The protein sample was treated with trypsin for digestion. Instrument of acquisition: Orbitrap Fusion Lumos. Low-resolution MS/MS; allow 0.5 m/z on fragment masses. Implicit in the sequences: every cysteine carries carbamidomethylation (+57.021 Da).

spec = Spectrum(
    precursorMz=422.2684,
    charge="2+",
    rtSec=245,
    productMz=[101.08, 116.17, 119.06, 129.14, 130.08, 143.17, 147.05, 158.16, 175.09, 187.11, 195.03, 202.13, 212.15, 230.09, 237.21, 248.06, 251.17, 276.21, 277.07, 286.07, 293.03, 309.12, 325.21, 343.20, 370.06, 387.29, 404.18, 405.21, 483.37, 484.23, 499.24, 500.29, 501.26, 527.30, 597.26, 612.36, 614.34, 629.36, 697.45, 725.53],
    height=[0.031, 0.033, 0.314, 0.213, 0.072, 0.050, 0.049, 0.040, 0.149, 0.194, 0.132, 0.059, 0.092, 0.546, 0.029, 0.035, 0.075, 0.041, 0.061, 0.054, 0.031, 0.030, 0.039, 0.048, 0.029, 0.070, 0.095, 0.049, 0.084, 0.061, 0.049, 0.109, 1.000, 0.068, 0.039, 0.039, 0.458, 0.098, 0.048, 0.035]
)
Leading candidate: KTLPKEK
Confidence in the match: toss-up
Next best: KTIPKEK - toss-up
Observed mass: 842.522 Da
Labelled peaks, taking the likeliest candidate: {"147.05": "y1", "276.21": "y2", "404.18": "y3", "501.26": "y4", "251.17": "y4++", "614.34": "y5", "230.09": "b2", "343.20": "b3", "129.14": "y1-H2O", "597.26": "y5-NH3", "212.15": "b2-H2O", "325.21": "b3-H2O", "101.08": "a1", "202.13": "a2"}